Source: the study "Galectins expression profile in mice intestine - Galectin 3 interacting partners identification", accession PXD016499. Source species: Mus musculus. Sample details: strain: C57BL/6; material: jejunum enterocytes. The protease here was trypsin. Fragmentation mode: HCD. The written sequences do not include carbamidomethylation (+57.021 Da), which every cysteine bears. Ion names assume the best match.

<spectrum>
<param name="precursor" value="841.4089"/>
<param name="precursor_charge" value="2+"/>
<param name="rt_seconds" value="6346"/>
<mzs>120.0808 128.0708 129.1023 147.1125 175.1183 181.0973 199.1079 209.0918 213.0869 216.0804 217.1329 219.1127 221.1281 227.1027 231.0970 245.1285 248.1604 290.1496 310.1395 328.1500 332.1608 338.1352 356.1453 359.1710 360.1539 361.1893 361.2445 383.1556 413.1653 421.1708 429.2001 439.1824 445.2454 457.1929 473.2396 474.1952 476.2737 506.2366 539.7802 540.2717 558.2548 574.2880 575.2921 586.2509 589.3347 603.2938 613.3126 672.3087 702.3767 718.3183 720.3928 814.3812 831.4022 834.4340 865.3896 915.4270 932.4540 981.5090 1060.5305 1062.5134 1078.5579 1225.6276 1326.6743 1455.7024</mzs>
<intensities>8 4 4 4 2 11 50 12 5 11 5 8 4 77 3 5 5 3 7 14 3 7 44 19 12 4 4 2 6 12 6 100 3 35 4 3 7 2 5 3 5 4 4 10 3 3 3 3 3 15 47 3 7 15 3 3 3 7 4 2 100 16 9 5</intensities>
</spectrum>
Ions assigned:
| m/z | ion |
|---|---|
| 1078.56 | y9+ |
| 439.18 | b4-H2O+ |
| 227.10 | b2+ |
| 199.11 | a2+ |
| 720.39 | y6+ |
| 356.15 | b3+ |
| 457.19 | b4+ |
| 359.17 | int. PFN |
| 1225.63 | y10+ |
| 834.43 | y7+ |
| 718.32 | int. PFNPFD |
| 328.15 | a3+ |
| 209.09 | b2-H2O+ |
| 360.15 | int. PFD |
| 586.25 | b5-H2O+ |
| 1326.67 | y11+ |
| 120.08 | immonium F |
| 981.51 | y8+ |
| 476.27 | y4+ |
| 338.14 | b3-H2O+ |
| 429.20 | a4+ |
| 245.13 | int. FP |
| 213.09 | int. ET-H2O |
| 217.13 | int. FP-CO |
| 539.78 | y9++ |
| 248.16 | y2+ |
| 1455.70 | y12+ |
| 128.07 | a1+ |
| 361.24 | y3+ |
| 473.24 | int. PFDL |
| 147.11 | y1+ |
| 129.10 | y1-H2O+ |
| 574.29 | int. PFDLT |
| 702.38 | y6-H2O+ |
| 474.20 | int. NPFD |
| 231.10 | int. ET |
| 613.31 | y10++ |
| 603.29 | int. PFNPF |
| 506.24 | int. FPFN |
Top hit: (+26.02)-EAETFPFNPFDLTK
Match confidence: 85%
Intensity explained: 85%; Bond coverage: 11 of 13; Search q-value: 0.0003; From protein: Catalase (Cat, P24270); Observed mass: 1680.803 Da; Residues the ladder does not order: E1-A2, P9-F10